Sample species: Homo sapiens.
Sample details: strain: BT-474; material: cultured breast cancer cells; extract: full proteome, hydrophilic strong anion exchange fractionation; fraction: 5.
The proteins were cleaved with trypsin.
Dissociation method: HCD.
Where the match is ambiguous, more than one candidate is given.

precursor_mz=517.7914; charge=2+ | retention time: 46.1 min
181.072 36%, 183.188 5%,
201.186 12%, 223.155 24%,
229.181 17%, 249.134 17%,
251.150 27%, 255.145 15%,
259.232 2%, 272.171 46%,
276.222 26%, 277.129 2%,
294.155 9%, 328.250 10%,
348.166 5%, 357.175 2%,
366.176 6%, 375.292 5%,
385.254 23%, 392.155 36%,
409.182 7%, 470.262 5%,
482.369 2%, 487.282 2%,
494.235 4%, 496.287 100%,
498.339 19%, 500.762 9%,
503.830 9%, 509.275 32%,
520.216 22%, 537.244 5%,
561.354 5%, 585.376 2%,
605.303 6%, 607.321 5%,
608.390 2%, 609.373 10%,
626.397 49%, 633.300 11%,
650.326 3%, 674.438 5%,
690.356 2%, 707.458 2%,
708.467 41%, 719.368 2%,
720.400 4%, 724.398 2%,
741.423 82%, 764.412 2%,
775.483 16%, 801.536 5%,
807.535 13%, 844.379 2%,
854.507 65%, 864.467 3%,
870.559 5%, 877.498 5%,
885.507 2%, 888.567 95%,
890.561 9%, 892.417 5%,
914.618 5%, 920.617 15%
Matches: {"[Carbamyl]-HLDQIIPR": "99%"}
Mods: carbamylation on the N-terminus
Chemical formula: C45H75N15O13
Error: +1.3 ppm
Matched intensity: 44%
Protein match: Stalled ribosome sensor GCN1 (GCN1, Q92616)
Residues whose order the peaks leave open: P7-R8
Interpreted peaks:
| m/z | ion |
|---|---|
| 272.17 | y2 |
| 385.25 | y3 |
| 498.34 | y4 |
| 626.40 | y5 |
| 741.42 | y6 |
| 854.51 | y7 |
| 181.07 | b1 |
| 294.16 | b2 |
| 409.18 | b3 |
| 537.24 | b4 |
| 650.33 | b5 |
| 255.15 | y2-NH3 |
| 609.37 | y5-NH3 |
| 724.40 | y6-NH3 |
| 520.22 | b4-NH3 |
| 633.30 | b5-NH3 |
| 509.28 | prec-NH3++ |
| 357.18 | internal LDQ |
| 470.26 | internal LDQI |